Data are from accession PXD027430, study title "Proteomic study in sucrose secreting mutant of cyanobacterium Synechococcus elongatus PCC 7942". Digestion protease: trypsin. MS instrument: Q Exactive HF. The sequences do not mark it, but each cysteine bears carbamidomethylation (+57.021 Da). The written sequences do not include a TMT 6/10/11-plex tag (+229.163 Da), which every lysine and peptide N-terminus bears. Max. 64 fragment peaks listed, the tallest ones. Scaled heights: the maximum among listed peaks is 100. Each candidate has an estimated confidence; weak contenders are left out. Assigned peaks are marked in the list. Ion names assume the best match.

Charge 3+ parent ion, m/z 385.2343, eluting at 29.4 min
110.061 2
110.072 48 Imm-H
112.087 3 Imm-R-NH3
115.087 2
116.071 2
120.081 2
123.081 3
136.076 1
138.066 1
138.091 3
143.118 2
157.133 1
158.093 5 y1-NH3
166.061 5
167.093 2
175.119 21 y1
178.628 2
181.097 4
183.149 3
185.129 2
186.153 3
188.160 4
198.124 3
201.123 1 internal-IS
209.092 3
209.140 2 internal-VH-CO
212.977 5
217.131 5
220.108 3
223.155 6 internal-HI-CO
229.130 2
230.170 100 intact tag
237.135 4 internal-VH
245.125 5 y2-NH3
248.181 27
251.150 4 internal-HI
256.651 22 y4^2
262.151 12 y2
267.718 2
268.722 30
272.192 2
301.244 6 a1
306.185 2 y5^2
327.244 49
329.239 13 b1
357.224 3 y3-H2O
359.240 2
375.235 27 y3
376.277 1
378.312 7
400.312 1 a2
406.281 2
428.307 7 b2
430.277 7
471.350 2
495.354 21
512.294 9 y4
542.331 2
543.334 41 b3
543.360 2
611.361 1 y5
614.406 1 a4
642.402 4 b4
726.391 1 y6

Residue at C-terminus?
R (arginine).

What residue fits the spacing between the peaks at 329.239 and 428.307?
Measured gap 99.068 versus residue mass 99.068: a match to valine (V).

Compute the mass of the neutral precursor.
With 1.00728 as the proton mass, (m/z − 1.00728) × 3 = 1152.681 Da.

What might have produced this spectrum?
VVDVHISR
Conf.: 99%
Alternative assignments: n/a

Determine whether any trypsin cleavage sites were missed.
No.

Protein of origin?
Probable transcriptional regulator ycf27 (Synpcc7942_1453, Q31N86), residues 201 to 208 (other genes whose proteins hold it: 1).